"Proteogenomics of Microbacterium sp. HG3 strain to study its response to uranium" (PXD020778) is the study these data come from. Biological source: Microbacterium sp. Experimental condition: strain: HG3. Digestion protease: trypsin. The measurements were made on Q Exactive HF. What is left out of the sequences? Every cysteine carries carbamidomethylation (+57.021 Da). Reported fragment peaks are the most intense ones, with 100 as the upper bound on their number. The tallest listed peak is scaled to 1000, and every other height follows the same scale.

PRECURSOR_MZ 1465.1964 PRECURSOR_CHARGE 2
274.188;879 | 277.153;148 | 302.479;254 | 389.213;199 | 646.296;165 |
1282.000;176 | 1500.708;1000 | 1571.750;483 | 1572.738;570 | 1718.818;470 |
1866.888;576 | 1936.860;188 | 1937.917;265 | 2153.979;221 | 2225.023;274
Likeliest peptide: YLASTGIADTAFFAPEAEFYIFDDVR (prob. 60%) or anything else (prob. 40%)
Annotated peaks: 274.188 [y2], 277.153 [b2], 389.213 [y3], 1500.708 [y12], 1571.750 [y13], 1718.818 [y14]